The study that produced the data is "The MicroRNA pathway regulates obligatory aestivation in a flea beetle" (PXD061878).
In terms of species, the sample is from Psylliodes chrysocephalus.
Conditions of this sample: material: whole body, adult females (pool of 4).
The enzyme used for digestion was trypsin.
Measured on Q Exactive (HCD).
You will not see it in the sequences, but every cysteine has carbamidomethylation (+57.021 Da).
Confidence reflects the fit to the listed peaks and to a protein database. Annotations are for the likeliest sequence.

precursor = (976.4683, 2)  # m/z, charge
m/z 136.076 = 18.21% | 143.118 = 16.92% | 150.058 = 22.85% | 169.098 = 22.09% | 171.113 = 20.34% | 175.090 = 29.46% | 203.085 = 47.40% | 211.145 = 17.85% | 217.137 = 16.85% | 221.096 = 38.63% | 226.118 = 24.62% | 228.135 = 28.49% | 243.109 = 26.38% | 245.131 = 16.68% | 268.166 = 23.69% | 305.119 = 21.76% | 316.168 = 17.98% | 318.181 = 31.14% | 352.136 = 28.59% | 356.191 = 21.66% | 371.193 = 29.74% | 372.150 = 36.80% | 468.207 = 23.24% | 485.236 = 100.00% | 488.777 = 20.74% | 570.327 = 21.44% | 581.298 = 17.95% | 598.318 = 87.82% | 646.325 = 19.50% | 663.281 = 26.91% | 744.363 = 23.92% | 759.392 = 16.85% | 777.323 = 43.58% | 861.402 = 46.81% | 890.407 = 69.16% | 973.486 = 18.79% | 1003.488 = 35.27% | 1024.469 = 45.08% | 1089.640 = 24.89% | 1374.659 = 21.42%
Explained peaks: y1 = 150.058, y2-H2O = 203.085, y2 = 221.096, b2 = 228.135, int. IMA = 316.168, y3 = 352.136, b3 = 356.191, int. QEL = 371.193, int. NQE = 372.150, b4-NH3 = 468.207, b4 = 485.236, a5 = 570.327, b5-NH3 = 581.298, b5 = 598.318, int. PFMSAE = 663.281, b8 = 973.486
Best candidate: INQELPFMSAENLIMAM
ID confidence: 99%
Mods: none
Chemical formula: C85H138N20O26S3
Monoisotopic mass: 1950.9253 Da
Precursor error: -1.7 ppm
Bond coverage: 8 of 16
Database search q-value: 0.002
Neutral mass: 1950.922 Da
Cleavage: one end was not made by the enzyme
Residues the ladder does not order: I1-N2, P6-M8, S9-I14